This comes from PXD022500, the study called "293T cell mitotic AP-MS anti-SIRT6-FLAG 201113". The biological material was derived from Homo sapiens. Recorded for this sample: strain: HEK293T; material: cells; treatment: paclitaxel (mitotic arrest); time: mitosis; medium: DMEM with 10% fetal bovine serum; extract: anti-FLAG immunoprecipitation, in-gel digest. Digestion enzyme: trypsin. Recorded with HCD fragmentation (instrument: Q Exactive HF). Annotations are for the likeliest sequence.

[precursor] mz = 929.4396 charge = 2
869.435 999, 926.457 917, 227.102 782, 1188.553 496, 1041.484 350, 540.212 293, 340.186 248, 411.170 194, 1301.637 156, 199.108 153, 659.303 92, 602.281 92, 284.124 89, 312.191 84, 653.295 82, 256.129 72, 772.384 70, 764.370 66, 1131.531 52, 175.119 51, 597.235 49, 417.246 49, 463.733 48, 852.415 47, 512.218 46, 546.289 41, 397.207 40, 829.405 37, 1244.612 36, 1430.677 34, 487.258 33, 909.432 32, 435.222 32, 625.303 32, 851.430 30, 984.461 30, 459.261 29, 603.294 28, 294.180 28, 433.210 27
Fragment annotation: 175.119 (y1 +R), 417.246 (y3 +LE), 546.289 (y4 +E), 772.384 (y6 +PE), 869.435 (y7 +P), 435.222 (y7^2+), 1041.484 (y8 +D[Carbamidomethyl]), 1188.553 (y9 +F), 1301.637 (y10 +I), 1430.677 (y11 +E), 764.370 (y12^2+ +P), 851.430 (y7-18), 852.415 (y7-17), 340.186 (internal LPE), 397.207 (internal GLPE), 433.210 (internal IFD[Carbamidomethyl]), 487.258 (internal PEIF), 659.303 (internal PEIFD[Carbamidomethyl])
First choice: C[Carbamidomethyl]GLPEIFD[Carbamidomethyl]PPEELER [0.55] / C[Carbamidomethyl]GLPEIFDPPE[Carbamidomethyl]ELER [0.15]
The doubt is over which residue is modified.